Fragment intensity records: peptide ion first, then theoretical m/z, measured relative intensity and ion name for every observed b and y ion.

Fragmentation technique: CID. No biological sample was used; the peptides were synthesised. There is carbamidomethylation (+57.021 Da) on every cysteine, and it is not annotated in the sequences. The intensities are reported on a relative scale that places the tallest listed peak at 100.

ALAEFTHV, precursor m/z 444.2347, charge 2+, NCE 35
1) 703.341 [100] = y_6
2) 185.128 [23] = b_2
3) 632.304 [20] = y_5
4) 503.261 [18] = y_4
5) 385.208 [9] = b_4
6) 256.166 [7] = b_3
7) 352.174 [7] = y_6^2
8) 408.716 [7] = y_7^2
9) 356.193 [6] = y_3
10) 385.695 [6] = b_7^2
11) 633.324 [5] = b_6
12) 255.145 [3] = y_2
13) 532.277 [3] = b_5
14) 770.383 [3] = b_7

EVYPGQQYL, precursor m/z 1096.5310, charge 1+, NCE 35
1) 705.357 [100] = y_6
2) 868.420 [42] = y_7
3) 965.436 [16] = b_8
4) 802.373 [9] = b_7
5) 674.314 [4] = b_6
6) 546.256 [2] = b_5

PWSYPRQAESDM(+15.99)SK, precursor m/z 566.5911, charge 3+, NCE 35
1) 707.817 [100] = y_12^2
2) 800.857 [34] = y_13^2
3) 284.139 [14] = b_2
4) 583.239 [14] = y_5
5) 558.267 [6] = b_9^2
6) 659.297 [5] = b_11^2
7) 664.301 [5] = y_11^2
8) 381.180 [4] = y_3
9) 534.235 [3] = b_4
10) 371.171 [2] = b_3
11) 776.330 [2] = b_13^2

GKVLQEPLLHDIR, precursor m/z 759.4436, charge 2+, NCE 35
1) 863.510 [100] = y_7
2) 1230.684 [93] = b_11
3) 288.203 [68] = y_2
4) 992.552 [43] = y_8
5) 1120.611 [32] = y_9
6) 655.377 [27] = b_6
7) 540.289 [23] = y_4
8) 1343.768 [20] = b_12
9) 398.276 [19] = b_4
10) 1115.657 [19] = b_10
11) 1233.695 [19] = y_10
12) 978.598 [18] = b_9
13) 617.351 [16] = y_10^2
14) 666.885 [12] = y_11^2
15) 403.230 [10] = y_3
16) 496.780 [10] = y_8^2
17) 526.335 [10] = b_5
18) 730.933 [10] = y_12^2
19) 865.514 [6] = b_8
20) 672.388 [5] = b_12^2
21) 558.332 [4] = b_10^2
22) 615.846 [4] = b_11^2
23) 653.373 [4] = y_5
24) 285.192 [3] = b_3
25) 328.192 [3] = b_6^2
26) 766.457 [3] = y_6
27) 1332.763 [3] = y_11
28) 489.803 [2] = b_9^2
29) 752.430 [2] = b_7
30) 432.259 [1] = y_7^2
31) 433.261 [1] = b_8^2

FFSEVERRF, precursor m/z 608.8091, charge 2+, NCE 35
1) 535.275 [100] = y_8^2
2) 478.288 [16] = y_3
3) 526.270 [10] = b_8^2
4) 461.741 [5] = y_7^2
5) 353.703 [4] = y_5^2
6) 295.144 [3] = b_2
7) 739.330 [3] = b_6
8) 322.187 [2] = y_2
9) 382.176 [2] = b_3
10) 511.219 [2] = b_4
11) 895.431 [2] = b_7

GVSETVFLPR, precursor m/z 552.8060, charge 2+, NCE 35
1) 532.324 [100] = y_4
2) 272.172 [65] = y_2
3) 385.256 [55] = y_3
4) 833.440 [36] = b_8
5) 573.288 [34] = b_6
6) 474.761 [29] = y_8^2
7) 631.393 [28] = y_5
8) 732.440 [25] = y_6
9) 720.356 [23] = b_7
10) 948.515 [18] = y_8
11) 474.219 [17] = b_5
12) 524.295 [9] = y_9^2
13) 373.172 [7] = b_4
14) 431.245 [5] = y_7^2
15) 861.483 [5] = y_7
16) 175.119 [3] = y_1
17) 244.129 [3] = b_3
18) 930.493 [3] = b_9
19) 366.724 [2] = y_6^2

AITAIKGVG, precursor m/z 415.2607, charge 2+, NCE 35
1) 645.393 [100] = y_7
2) 185.128 [29] = b_2
3) 377.745 [22] = b_8^2
4) 323.200 [17] = y_7^2
5) 473.308 [17] = y_5
6) 544.345 [15] = y_6
7) 286.176 [11] = b_3
8) 360.224 [6] = y_4
9) 470.297 [6] = b_5
10) 754.482 [6] = b_8
11) 357.213 [5] = b_4
12) 598.392 [4] = b_6
13) 655.414 [4] = b_7
14) 232.129 [2] = y_3
15) 379.742 [1] = y_8^2

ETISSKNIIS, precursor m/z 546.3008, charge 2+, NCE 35
1) 493.779 [100] = b_9^2
2) 873.468 [39] = b_8
3) 437.237 [21] = b_8^2
4) 518.246 [14] = b_5
5) 748.420 [11] = y_7
6) 219.134 [9] = y_2
7) 661.388 [7] = y_6
8) 861.504 [7] = y_8
9) 431.214 [6] = b_4
10) 481.779 [6] = y_9^2
11) 574.356 [4] = y_5
12) 344.182 [3] = b_3
13) 646.341 [3] = b_6
14) 986.552 [3] = b_9
15) 231.098 [2] = b_2
16) 331.198 [2] = y_6^2
17) 332.218 [2] = y_3
18) 380.695 [2] = b_7^2
19) 446.261 [2] = y_4
20) 760.384 [2] = b_7
21) 323.674 [1] = b_6^2

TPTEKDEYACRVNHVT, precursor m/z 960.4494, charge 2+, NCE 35
1) 900.920 [100] = b_15^2
2) 851.386 [31] = b_14^2
3) 861.399 [15] = y_14^2
4) 1248.579 [14] = y_10
5) 801.362 [9] = b_7
6) 885.436 [8] = y_7
7) 909.926 [8] = y_15^2
8) 1363.606 [8] = y_11
9) 1119.536 [7] = y_9
10) 672.320 [6] = b_6
11) 1450.663 [6] = b_12
12) 746.354 [5] = y_12^2
13) 1564.706 [4] = b_13
14) 470.236 [3] = y_4
15) 725.405 [3] = y_6
16) 1035.463 [3] = b_9
17) 429.198 [2] = b_4
18) 557.293 [2] = b_5
19) 782.857 [2] = b_13^2
20) 810.875 [2] = y_13^2
21) 1195.494 [2] = b_10
22) 1351.595 [2] = b_11
23) 1491.701 [2] = y_12
24) 356.193 [1] = y_3